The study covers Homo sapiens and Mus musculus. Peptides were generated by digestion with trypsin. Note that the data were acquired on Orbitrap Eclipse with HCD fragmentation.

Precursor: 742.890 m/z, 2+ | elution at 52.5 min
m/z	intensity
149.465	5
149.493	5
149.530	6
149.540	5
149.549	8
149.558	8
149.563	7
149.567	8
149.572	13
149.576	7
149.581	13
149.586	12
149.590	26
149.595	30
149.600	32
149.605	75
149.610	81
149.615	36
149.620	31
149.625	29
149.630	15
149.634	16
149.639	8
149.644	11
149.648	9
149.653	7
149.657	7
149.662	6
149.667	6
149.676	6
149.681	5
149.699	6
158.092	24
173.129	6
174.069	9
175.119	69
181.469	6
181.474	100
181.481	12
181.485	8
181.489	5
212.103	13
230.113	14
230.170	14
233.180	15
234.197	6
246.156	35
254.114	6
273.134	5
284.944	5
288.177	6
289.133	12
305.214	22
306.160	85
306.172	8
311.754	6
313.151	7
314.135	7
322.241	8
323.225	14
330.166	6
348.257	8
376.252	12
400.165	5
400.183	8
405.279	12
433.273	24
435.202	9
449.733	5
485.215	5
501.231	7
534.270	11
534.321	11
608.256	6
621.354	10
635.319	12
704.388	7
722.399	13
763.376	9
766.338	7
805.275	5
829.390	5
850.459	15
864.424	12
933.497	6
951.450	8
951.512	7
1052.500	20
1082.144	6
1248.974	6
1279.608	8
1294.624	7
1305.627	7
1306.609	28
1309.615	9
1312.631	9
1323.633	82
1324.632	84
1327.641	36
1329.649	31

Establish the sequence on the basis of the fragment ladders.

With m/z 742.890 and charge 2+, the precursor has a neutral mass of 1483.765 Da.

The y-ion series, read from the C-terminus, with a start of 19.018 (water plus a proton):
y1 175.119: +156.101 = R
y2 306.160: +131.041 = M
y3 435.202: +129.042 = E
y4 534.270: +99.068 = V
y5 635.319: +101.049 = T
y6 763.376: +128.057 = Q
y7 864.424: +101.048 = T
y8 951.450: +87.026 = S
y9 1052.500: +101.050 = T
Remainder from the last y ion to MH+: 432.27 = Q with the terminal +304.21

b ladder, starting at 1.007 for a proton, read from the N-terminus:
b1 433.273: +432.266 = Q with the terminal +304.21
b2 534.321: +101.048 = T
b3 621.354: +87.033 = S
b4 722.399: +101.045 = T
b5 850.459: +128.060 = Q
b6 951.512: +101.053 = T

The spectrum matches (+304.21)-QTSTQTVEMR, whose calculated mass is 1483.763 Da.

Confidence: 0.99
Peak labels:
  175.119 y1
  306.160 y2
  435.202 y3
  534.270 y4
  635.319 y5
  763.376 y6
  864.424 y7
  951.450 y8
  1052.500 y9
  433.273 b1
  534.321 b2
  621.354 b3
  722.399 b4
  850.459 b5
  951.512 b6
  158.092 y1-NH3
  289.133 y2-NH3
  704.388 b4-H2O
  933.497 b6-H2O
  405.279 a1
  330.166 internal TVE
  305.214 tag ion